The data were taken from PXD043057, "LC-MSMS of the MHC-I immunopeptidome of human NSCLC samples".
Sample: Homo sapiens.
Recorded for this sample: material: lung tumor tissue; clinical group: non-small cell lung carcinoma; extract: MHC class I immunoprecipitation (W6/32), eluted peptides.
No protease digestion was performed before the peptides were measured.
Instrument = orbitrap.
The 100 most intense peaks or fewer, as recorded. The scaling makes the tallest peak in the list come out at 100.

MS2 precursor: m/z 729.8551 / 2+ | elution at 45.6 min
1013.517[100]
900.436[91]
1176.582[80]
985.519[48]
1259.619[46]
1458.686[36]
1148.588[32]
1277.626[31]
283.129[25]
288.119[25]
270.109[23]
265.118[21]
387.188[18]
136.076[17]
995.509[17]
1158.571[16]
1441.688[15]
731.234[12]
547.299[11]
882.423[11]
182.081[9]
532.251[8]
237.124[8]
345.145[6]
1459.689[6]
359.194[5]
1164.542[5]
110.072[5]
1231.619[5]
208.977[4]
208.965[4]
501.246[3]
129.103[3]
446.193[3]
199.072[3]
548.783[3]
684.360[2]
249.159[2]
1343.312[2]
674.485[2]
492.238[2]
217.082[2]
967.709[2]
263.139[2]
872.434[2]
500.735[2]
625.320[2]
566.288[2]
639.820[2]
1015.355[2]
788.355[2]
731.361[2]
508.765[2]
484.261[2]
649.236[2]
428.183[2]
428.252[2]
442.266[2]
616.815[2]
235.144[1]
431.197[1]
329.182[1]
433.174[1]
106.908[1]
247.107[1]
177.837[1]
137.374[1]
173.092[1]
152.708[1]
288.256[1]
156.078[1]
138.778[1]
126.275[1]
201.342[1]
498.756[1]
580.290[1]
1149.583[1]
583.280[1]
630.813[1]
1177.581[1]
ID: KRFDHSEIYTY (0.99)
Chemical formula: C67H95N17O20; Calculated monoisotopic mass: 1457.6939 Da; Precursor error: +1.2 ppm; Intensity explained: 70%; Bonds covered: 6 of 10; Protein match: Unconventional myosin-Ib (MYO1B, O43795); Location: 37-47; Measured neutral mass: 1457.696 Da; Order taken from the database: K1-D4, S6-E7
Identified fragments:
  110.07 H immonium
  136.08 Y immonium
  182.08 y1
  199.07 int(SE-H2O)
  217.08 int(SE)
  265.12 y2-H2O
  283.13 y2
  428.18 y3-H2O
  446.19 y3
  547.30 b4
  684.36 b5
  872.43 a7
  882.42 b7-H2O
  900.44 b7
  985.52 a8
  995.51 b8-H2O
  1013.52 b8
  1148.59 a9
  1149.58 a9 isotope
  1158.57 b9-H2O
  1176.58 b9
  1177.58 b9 isotope
  1259.62 b10-H2O
  1277.63 b10